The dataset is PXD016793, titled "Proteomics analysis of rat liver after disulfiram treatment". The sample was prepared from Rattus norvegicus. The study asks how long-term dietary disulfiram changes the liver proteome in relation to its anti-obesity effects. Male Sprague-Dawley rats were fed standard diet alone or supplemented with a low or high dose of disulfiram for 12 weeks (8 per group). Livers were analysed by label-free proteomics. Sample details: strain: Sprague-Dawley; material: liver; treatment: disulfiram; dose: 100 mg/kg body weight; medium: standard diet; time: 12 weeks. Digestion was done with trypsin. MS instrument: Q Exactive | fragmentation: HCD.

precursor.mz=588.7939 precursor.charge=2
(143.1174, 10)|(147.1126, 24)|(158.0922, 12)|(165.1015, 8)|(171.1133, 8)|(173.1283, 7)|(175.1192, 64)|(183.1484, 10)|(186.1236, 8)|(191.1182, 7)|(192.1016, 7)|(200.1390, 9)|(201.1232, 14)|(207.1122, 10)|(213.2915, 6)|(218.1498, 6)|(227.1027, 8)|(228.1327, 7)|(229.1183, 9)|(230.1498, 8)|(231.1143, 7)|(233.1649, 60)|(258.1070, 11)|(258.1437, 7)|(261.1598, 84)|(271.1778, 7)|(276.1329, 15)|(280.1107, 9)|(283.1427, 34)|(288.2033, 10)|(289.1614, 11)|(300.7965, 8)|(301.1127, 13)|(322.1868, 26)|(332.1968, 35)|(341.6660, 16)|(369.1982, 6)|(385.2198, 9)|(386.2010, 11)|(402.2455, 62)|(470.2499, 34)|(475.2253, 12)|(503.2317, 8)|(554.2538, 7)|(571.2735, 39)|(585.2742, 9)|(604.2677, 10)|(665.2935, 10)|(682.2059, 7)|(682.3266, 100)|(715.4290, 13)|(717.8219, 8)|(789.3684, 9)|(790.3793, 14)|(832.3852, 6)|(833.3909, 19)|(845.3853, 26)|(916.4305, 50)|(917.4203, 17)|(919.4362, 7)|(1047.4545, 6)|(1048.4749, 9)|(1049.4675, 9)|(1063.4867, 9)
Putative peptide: LFAYPDTH[+57.0215]R
Est. probability: 0.90
Elemental formula: C54H77N15O15; Calculated mass: 1175.5724 Da; Matched intensity: 47%; Measured neutral mass: 1175.573 Da; Order not fixed by the main ion series: none
Peak annotations: y1-NH3 158.0922, y1 175.1192, a2 233.1649, b2 261.1598, b3 332.1968, y5(2+) 341.6660, y2 369.1982, y3 470.2499, y4 585.2742, y5-NH3 665.2935, y5 682.3266, b7-H2O 790.3793, y6 845.3853, y7 916.4305, y8 1063.4867